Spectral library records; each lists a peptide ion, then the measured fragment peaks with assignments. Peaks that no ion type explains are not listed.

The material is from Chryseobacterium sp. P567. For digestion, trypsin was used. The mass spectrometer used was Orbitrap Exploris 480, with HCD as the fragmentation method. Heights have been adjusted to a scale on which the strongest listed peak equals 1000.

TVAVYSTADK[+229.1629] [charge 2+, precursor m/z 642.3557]
136.08;309 (Imm-Y)
143.12;172 (int VA-CO)
171.11;101 (int VA)
173.13;626 (a2)
201.12;798 (b2)
230.17;255 (tag ion)
254.15;68 (b3-H2O)
272.16;1000 (b3)
343.23;111 (a4)
371.23;106 (b4)
376.28;595 (y1)
491.30;360 (y2)
562.34;393 (y3)
603.31;88 (b6-H2O)
663.39;387 (y4)
750.42;784 (y5)
913.48;829 (y6)
1012.55;136 (y7)
1083.59;146 (y8)
Assignment confidence: high

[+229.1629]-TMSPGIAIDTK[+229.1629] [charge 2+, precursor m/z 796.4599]
230.17;924 (tag ion)
303.22;144 (a1)
331.22;376 (b1)
376.28;289 (y1)
434.26;107 (a2)
462.26;438 (b2)
477.32;1000 (y2)
521.30;222 (a3)
531.28;68 (b3-H2O)
549.29;669 (b3)
567.31;66 (int PGIAID)
592.35;281 (y3)
703.36;166 (b5)
705.44;184 (y4)
776.47;314 (y5)
787.45;232 (precursor-H2O(2+))
816.45;283 (b6)
887.48;269 (b7)
946.58;118 (y7)
1000.57;144 (b8)
1043.63;719 (y8)
1115.60;496 (b9)
1130.66;252 (y9)
1216.65;63 (b10)
1261.70;167 (y10)
Assignment confidence: high

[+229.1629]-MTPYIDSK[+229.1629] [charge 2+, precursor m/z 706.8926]
136.08;166 (Imm-Y)
230.17;1000 (tag ion)
333.22;91 (a1)
361.21;256 (b1)
376.28;306 (y1)
434.26;69 (a2)
462.26;237 (b2)
463.31;355 (y2)
578.33;92 (y3)
691.42;70 (y4)
697.90;155 (precursor-H2O(2+))
950.48;133 (b6)
951.54;316 (y6)
1052.58;112 (y7)
Assignment confidence: fairly high